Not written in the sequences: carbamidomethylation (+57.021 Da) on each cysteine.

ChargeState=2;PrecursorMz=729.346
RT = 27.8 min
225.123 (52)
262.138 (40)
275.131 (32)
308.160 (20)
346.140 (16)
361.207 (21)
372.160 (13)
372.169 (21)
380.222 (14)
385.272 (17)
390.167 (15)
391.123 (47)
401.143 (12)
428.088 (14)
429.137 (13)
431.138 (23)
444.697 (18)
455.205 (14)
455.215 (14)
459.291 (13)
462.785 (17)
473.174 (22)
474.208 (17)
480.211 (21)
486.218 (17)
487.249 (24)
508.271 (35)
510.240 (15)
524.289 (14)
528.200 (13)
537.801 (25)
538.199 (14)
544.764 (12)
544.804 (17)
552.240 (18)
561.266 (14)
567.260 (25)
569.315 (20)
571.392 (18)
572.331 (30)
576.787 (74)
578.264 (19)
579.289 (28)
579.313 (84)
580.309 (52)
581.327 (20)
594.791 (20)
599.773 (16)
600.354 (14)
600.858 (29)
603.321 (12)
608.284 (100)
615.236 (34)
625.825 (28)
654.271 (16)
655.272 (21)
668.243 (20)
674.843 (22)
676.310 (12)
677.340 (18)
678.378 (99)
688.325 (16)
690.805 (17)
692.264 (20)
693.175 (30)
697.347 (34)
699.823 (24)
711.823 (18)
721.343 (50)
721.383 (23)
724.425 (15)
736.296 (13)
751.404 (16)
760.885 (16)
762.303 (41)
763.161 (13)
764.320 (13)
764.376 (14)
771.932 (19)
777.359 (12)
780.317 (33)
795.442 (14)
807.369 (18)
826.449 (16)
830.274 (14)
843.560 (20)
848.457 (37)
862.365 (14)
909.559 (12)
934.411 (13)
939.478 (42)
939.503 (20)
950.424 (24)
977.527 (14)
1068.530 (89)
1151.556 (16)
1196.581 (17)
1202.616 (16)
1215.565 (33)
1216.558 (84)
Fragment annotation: 262.138 -> y2 | 361.207 -> y3 | 508.271 -> y4 | 579.313 -> y5 | 678.378 -> y6 | 939.478 -> y8 | 1068.530 -> y9 | 1215.565 -> y10 | 608.284 -> y10 2+ | 390.167 -> b3 | 780.317 -> b6 | 950.424 -> b8 | 599.773 -> y10-NH3 2+ | 225.123 -> b2-H2O | 372.160 -> b3-H2O | 455.215 -> b4-CH4SO | 615.236 -> b5-H2O | 762.303 -> b6-H2O | 862.365 -> b7-NH3 | 697.347 -> parent-CH4SO 2+ | 391.123 -> internal M(ox)EN
Best match: (ac)-TVM(ox)ENFVAFVDK
Est. probability: 80%
Could also be: n/a
Observed mass: 1456.677 Da

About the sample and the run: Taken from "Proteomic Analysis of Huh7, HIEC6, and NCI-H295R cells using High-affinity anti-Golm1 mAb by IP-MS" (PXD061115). This sample is of Homo sapiens origin. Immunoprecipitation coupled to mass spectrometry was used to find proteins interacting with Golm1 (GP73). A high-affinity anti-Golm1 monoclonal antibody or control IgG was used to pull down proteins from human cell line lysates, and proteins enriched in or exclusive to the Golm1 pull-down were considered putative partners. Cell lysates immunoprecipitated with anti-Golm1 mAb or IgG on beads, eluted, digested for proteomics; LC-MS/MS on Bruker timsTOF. Digest: trypsin. The data come from Bruker Daltonics timsTOF series.